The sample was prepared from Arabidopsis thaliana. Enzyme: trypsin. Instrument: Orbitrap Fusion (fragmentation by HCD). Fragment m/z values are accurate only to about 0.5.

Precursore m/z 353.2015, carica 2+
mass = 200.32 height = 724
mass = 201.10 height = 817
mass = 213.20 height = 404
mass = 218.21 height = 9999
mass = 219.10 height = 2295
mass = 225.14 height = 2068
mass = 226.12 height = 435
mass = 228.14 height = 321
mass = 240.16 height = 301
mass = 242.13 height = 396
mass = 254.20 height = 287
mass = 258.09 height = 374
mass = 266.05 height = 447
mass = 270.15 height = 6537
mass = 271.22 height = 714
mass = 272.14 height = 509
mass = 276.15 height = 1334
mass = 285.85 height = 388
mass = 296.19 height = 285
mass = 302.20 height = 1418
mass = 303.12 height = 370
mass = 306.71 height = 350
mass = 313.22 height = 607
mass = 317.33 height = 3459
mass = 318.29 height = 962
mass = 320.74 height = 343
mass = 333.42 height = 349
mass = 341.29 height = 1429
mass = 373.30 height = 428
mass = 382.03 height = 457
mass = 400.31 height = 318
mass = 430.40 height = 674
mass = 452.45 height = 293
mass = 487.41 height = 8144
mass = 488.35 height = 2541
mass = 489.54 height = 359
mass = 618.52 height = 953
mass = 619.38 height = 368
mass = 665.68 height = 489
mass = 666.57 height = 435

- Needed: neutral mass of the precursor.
  That works out to 704.388 Da: (m/z − 1.00728) × 2.

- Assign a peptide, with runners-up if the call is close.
  SMGLVAK (prob. 99%)

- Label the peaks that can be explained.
  200.32 = y2-H2O | 201.10 = b2-H2O | 218.21 = y2 | 258.09 = b3-H2O | 276.15 = b3 | 317.33 = y3 | 430.40 = y4 | 487.41 = y5 | 488.35 = b5 | 489.54 = b5 iso1 | 618.52 = y6 | 619.38 = y6 iso1

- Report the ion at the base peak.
  Identity of m/z 218.21: y2 - the last 2 residues (AK), charge 1+.

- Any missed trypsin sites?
  None were missed.

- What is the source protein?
  Isoleucine--tRNA ligase, cytoplasmic (At4g10320, F4JLM5), residues 933 to 939; number of other genes with the same peptide: 4.

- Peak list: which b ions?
  b3 and b5.